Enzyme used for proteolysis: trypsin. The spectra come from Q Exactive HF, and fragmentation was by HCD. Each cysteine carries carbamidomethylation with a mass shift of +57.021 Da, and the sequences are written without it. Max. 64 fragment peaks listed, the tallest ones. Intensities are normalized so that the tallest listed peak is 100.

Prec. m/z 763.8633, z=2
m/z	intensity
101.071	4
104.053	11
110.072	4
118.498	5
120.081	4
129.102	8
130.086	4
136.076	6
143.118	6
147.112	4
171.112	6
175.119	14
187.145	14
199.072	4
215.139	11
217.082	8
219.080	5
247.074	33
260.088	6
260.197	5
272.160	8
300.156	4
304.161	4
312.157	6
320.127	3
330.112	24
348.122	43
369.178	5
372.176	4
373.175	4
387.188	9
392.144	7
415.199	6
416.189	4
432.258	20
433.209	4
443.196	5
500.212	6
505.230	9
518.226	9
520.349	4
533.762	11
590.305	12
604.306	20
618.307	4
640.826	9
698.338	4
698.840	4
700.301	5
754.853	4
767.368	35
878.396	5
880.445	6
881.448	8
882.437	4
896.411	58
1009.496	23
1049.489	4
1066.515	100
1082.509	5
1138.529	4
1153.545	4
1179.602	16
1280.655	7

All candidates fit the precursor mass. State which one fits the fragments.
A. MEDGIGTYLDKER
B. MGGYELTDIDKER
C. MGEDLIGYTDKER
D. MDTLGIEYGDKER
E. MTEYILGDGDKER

Result: D, MDTLGIEYGDKER. Matched b and y fragment ions: 4 for A, 4 for B, 4 for C, 17 for D and 5 for E.

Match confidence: very high, 99%
Peak annotations: 1066.52 (y9+), 896.41 (y7+), 348.12 (b3+), 767.37 (y6+), 247.07 (b2+), 330.11 (b3-H2O+), 1009.50 (y8+), 604.31 (y5+), 432.26 (y3+), 1179.60 (y10+), 187.15 (internal-TL-CO), 175.12 (y1+), 590.31 (y10++), 533.76 (y9++), 104.05 (M immonium), 215.14 (internal-TL), 518.23 (b5+), 640.83 (y11++), 387.19 (internal-DTLG), 272.16 (internal-TLG), 217.08 (internal-DT), 1280.66 (y11+), 143.12 (internal-LG-CO), 136.08 (Y immonium), 171.11 (internal-LG), 500.21 (b5-H2O+), 878.40 (y7-H2O+), 443.20 (b4-H2O+), 219.08 (a2+), 698.84 (y12++ isotope), 698.34 (y12++), 300.16 (internal-GIE), 754.85 (precursor-H2O++), 1049.49 (y9-NH3+), 199.07 (internal-DT-H2O), 304.16 (y2+), 320.13 (a3+)